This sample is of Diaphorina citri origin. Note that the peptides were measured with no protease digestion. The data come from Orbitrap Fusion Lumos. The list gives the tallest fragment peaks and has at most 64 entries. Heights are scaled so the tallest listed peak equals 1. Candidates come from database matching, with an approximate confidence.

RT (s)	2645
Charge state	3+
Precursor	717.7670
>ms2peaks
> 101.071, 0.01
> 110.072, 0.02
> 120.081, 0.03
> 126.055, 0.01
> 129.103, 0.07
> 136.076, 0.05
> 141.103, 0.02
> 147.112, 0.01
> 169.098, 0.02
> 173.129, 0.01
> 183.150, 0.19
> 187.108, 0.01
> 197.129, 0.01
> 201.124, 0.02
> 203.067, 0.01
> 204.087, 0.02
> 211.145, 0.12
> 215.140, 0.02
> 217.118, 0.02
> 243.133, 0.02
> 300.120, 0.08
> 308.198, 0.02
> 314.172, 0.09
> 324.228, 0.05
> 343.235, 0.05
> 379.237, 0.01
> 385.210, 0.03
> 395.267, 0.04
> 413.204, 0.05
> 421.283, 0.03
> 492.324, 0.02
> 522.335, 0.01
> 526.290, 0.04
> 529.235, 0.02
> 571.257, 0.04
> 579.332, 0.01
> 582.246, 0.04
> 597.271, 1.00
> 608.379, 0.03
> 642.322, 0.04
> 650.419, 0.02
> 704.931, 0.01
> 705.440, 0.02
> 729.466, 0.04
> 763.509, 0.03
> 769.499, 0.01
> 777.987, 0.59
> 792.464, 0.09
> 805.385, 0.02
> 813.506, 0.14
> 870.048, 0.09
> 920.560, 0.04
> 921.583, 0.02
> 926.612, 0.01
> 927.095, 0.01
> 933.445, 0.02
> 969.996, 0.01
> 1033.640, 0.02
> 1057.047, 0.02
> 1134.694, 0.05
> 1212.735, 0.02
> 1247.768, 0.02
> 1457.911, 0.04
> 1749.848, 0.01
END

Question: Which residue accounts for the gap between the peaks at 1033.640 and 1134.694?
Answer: Observed difference: 101.054. Matching residue: threonine (T). Residue mass: 101.048.

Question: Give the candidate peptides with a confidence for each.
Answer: SDPILAPPLITIKPSPPAPVK - 99%

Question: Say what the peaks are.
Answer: 129.103 y1-H2O+, 147.112 y1+, 203.067 b2+, 300.120 b3+, 308.198 int(PPL), 324.228 int(PIL), 343.235 y3+, 379.237 int(LAPP), 385.210 a4+, 395.267 int(PILA), 413.204 b4+, 421.283 int(PPLI), 526.290 b5+, 608.379 y6+, 729.466 y14++, 777.987 y15++, 792.464 y8+, 813.506 y16++, 870.048 y17++, 920.560 y9+, 1033.640 y10+, 1134.694 y11+, 1247.768 y12+, 1457.911 y14+

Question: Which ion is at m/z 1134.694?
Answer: You are looking at y11+ at m/z 1134.694, which corresponds to the last 11 residues (TIKPSPPAPVK), charge 1+.

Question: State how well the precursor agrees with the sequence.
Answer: Referenced to the computed m/z of 717.7644, the error is +3.6 ppm.